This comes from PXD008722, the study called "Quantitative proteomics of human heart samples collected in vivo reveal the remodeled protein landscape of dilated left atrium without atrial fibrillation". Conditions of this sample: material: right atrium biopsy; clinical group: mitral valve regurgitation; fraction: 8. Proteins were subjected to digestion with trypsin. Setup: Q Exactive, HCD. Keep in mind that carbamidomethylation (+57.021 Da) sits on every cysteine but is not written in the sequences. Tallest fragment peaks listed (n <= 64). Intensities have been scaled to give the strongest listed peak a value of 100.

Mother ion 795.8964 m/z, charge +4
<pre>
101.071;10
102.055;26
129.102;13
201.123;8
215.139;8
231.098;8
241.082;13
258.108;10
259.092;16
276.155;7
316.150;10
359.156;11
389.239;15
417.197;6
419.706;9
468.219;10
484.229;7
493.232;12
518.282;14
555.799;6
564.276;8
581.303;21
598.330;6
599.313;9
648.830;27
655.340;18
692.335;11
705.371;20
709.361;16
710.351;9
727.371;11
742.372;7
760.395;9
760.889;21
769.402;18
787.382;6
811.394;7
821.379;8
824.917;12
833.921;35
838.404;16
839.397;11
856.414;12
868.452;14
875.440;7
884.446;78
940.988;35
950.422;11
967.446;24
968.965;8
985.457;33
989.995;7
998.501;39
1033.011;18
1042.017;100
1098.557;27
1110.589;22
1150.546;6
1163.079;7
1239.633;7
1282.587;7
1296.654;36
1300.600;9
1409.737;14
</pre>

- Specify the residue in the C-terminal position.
  Lysine [K].

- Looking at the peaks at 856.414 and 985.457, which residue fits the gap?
  It works out to 129.043, which fits glutamate (E) (residue mass 129.043).

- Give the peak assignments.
  276.155 = y2, 389.239 = y3, 518.282 = y4, 655.340 = y5, 868.452 = y7, 1110.589 = y10, 555.799 = y10++, 1239.633 = y11, 1296.654 = y12, 648.830 = y12++, 1409.737 = y13, 705.371 = y13++, 769.402 = y14++, 833.921 = y15++, 884.446 = y16++, 940.988 = y17++, 998.501 = y18++, 1042.017 = y19++, 1163.079 = y21++, 599.313 = b5, 727.371 = b6, 856.414 = b7, 985.457 = b8, 493.232 = b8++, 1300.600 = b11, 129.102 = y1-H2O, 760.395 = y14-H2O++, 760.889 = y14-NH3++, 824.917 = y15-H2O++, 875.440 = y16-H2O++, 989.995 = y18-NH3++, 1033.011 = y19-H2O++, 468.219 = b4-H2O, 581.303 = b5-H2O, 709.361 = b6-H2O, 710.351 = b6-NH3, 838.404 = b7-H2O, 419.706 = b7-H2O++, 967.446 = b8-H2O, 484.229 = b8-H2O++, 1282.587 = b11-H2O, 102.055 = a1, 201.123 = IS internal, 215.139 = LT internal, 231.098 = TE internal, 241.082 = EE-H2O internal, 258.108 = QE internal, 259.092 = EE internal, 316.150 = ISD internal, 359.156 = TEQ internal, 417.197 = SDLT internal, 101.071 = imm. Q

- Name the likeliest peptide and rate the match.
  ENKNLQEEISDLTEQLGEGGKNVHELEK, probability 0.99

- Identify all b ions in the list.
  b5, b6, b7, b8 and b11.

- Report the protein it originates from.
  Myosin-6 (MYH6, P13533), residues 1503 to 1530.

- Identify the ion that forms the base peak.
  For m/z 1042.017, the assignment is y19++: the last 19 residues (SDLTEQLGEGGKNVHELEK), charge 2+.